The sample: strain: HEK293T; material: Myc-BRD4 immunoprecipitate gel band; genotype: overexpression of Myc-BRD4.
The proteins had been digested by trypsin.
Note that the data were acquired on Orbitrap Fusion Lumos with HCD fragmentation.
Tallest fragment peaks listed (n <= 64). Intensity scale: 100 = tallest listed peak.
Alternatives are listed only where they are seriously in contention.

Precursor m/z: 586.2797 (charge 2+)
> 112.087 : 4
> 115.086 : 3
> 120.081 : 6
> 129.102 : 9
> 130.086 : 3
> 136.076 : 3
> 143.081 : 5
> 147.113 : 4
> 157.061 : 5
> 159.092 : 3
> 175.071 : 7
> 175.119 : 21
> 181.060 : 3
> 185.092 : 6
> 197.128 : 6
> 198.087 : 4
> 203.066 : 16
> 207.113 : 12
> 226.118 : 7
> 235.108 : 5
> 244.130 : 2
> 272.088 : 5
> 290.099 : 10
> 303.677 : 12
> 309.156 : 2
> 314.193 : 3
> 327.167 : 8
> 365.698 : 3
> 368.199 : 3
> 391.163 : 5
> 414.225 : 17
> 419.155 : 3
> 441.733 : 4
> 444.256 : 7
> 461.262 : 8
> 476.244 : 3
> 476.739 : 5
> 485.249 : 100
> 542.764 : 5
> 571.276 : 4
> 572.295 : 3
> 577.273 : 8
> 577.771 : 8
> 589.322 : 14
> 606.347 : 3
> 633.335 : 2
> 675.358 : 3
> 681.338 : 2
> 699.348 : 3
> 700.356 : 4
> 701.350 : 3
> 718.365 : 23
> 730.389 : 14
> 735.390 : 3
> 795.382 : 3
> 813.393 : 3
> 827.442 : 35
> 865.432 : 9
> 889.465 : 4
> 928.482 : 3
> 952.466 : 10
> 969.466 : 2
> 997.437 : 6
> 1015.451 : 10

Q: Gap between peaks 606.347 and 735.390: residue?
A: The step is 129.043; glutamate (E) has residue mass 129.043 and matches it.

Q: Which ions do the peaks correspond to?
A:
112.09 → immonium R-NH3
120.08 → immonium F
175.07 → a2
175.12 → y1
203.07 → b2
207.11 → int. SF-CO
235.11 → int. SF
272.09 → b3-H2O
290.10 → b3
303.68 → y4++
314.19 → y2-NH3
368.20 → y5++
419.16 → b4-H2O
441.73 → y6++
461.26 → y3-NH3
476.24 → y7-H2O++
476.74 → y7-NH3++
485.25 → y7++
542.76 → y8++
577.27 → p-H2O++
577.77 → p-NH3++
589.32 → y4-NH3
606.35 → y4
718.37 → y5-NH3
735.39 → y5
865.43 → y6-NH3
952.47 → y7-NH3
997.44 → b8

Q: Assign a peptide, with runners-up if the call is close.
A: SDSFEQFRR
Match confidence: 99%

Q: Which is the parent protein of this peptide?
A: Bromodomain-containing protein 4 (BRD4, O60885), residues 1221 to 1229.

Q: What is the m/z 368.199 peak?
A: The peak at m/z 368.199 belongs to y5++, i.e. the last 5 residues (EQFRR), charge 2+.

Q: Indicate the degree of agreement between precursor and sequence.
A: Theoretical m/z 586.2782; mass error +2.6 ppm.

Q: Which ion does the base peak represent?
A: m/z 485.249 is y7++: the last 7 residues (SFEQFRR), charge 2+.